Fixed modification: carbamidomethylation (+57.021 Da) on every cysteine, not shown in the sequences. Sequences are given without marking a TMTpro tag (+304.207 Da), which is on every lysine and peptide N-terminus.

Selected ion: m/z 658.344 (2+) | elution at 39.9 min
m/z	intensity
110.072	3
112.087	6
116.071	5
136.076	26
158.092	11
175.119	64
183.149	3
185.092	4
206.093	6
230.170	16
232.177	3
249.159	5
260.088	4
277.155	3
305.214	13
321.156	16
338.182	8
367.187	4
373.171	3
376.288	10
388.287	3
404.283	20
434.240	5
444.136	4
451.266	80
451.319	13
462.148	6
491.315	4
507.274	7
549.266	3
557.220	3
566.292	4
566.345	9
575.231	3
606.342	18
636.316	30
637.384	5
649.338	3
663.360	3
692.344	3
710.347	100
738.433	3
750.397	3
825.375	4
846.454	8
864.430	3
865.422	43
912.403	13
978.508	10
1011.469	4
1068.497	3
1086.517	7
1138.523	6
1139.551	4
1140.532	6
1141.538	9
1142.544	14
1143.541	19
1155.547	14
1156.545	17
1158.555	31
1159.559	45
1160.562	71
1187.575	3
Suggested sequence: VSN[Deamidated]GSDLYR [near certain]
Mods: deamidation on N3; Formula: C50[13C]7H91N13[15N]2O20; Calculated mass: 1314.6740 Da; Bond coverage: 8 of 8; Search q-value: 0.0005; Observed mass: 1314.673 Da; Residues the ladder does not order: none
Matched peaks: y1 175.119, y2 338.182, y3 451.266, y4 566.292, y6 710.347, y7 825.375, y8 912.403, b1 404.283, b2 491.315, b3 606.342, b4 663.360, b5 750.397, b6 865.422, b7 978.508, y1-NH3 158.092, y2-NH3 321.156, y3-NH3 434.240, y4-NH3 549.266, a1 376.288, prec-H2O²⁺ 649.338, internal LY-CO 249.159, internal SN[Deamidated]G 260.088, internal LY 277.155, internal GSDL 373.171, imm R-NH3 112.087, imm Y 136.076, intact tag 305.214

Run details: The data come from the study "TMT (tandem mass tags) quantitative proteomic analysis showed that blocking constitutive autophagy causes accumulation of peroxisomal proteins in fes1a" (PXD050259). This sample is of Arabidopsis thaliana origin. Sample conditions: material: seedlings; medium: MS solid medium. Enzyme: trypsin. The peptide ions were fragmented by HCD; the mass spectrometer was Q Exactive HF.